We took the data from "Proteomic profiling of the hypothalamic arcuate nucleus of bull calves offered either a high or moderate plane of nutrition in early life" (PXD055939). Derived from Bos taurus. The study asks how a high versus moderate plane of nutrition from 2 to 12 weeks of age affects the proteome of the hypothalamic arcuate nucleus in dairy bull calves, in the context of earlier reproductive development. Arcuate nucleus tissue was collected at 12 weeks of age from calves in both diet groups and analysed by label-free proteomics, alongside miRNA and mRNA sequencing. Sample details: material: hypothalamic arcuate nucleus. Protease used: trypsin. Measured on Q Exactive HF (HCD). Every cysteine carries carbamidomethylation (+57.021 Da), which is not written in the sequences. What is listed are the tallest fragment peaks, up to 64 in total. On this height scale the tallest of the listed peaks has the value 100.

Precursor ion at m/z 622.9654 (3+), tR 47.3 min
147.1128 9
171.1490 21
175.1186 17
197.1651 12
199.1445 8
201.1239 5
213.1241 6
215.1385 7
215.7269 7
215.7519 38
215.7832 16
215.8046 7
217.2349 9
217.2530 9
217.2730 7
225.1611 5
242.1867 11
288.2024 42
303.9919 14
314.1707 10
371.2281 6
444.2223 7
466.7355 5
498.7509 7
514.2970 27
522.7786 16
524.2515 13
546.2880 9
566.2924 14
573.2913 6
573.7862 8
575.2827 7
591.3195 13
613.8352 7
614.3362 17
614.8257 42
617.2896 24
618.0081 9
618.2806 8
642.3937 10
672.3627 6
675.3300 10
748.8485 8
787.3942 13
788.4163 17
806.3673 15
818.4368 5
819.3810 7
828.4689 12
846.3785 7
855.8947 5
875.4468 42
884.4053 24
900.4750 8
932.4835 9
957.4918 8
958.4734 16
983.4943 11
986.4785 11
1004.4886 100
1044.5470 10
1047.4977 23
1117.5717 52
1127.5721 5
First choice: VGVDSDQEHLGIPESER
How sure: very likely, 90%
Also possible: -
PTMs: none | Elemental formula: C77H123N23O31 | Calculated mass: 1865.8755 Da | Mass error: -0.6 ppm | Explained intensity: 13% | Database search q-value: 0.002 | Protein match: Sodium/hydrogen exchanger (SLC9A6, A7MB44) | Location: 541-557 | Species: Bos taurus | Order taken from the database: S5-H9, G11-I12, P13-E16
Fragment annotation: y1+ = 175.1186, y10-NH3++ = 575.2827, y5+ = 617.2896, y13++ = 748.8485, y7+ = 787.3942, y14++ = 806.3673, y15++ = 855.8947, y16++ = 884.4053, y8+ = 900.4750
Likely also present: KIESLEEEIR (2+), giving b2+ = 242.1867, y2+ = 288.2024, b3+ = 371.2281, y4+ = 546.2880, y5+ = 675.3300, y6+ = 788.4163, y7+ = 875.4468, b8+ = 958.4734, y8+ = 1004.4886, y9+ = 1117.5717